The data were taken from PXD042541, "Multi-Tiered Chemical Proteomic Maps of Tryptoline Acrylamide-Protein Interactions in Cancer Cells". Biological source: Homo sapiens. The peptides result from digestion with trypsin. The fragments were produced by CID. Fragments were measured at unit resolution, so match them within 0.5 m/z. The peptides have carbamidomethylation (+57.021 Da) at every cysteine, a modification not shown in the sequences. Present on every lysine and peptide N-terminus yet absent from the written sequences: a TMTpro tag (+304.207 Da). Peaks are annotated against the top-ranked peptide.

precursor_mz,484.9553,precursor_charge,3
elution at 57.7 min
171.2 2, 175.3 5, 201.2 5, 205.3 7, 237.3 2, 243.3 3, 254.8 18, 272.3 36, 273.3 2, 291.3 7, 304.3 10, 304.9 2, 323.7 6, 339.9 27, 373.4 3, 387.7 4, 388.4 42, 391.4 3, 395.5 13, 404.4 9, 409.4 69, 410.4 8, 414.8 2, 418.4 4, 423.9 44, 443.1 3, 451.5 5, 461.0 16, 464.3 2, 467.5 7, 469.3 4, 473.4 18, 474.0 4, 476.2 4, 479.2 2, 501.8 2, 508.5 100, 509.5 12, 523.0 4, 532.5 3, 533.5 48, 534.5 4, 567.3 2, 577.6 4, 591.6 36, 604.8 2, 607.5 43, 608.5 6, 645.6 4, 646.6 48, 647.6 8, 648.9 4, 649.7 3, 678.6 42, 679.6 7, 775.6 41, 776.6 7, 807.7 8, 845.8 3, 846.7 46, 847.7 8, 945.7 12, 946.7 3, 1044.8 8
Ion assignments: 175.3: y1 +R | 272.3: y2 +P | 409.4: y3 +H | 205.3: y3++ | 508.5: y4 +V | 254.8: y4++ | 607.5: y5 +V | 304.3: y5++ | 678.6: y6 +A | 339.9: y6++ | 807.7: y7 +E | 404.4: y7++ | 461.0: y8++ +I | 418.4: b1 +L | 533.5: b2 +D | 646.6: b3 +I | 775.6: b4 +E | 388.4: b4++ | 846.7: b5 +A | 423.9: b5++ | 945.7: b6 +V | 473.4: b6++ | 1044.8: b7 +V | 523.0: b7++ | 591.6: b8++ +H | 391.4: y3-H2O | 395.5: y7-H2O++ | 410.4: y3 M+1 | 509.5: y4 M+1 | 534.5: b2 M+1 | 608.5: y5 M+1 | 647.6: b3 M+1 | 679.6: y6 M+1 | 776.6: b4 M+1 | 847.7: b5 M+1 | 946.7: b6 M+1
Call: LDIEAVVHPR [99%]
Mods: only the fixed ones; Formula: C59[13C]7H110N16[15N]2O18; Calculated monoisotopic mass: 1451.8421 Da; Explained intensity: 89%; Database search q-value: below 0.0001; Order not shown by the fragments: none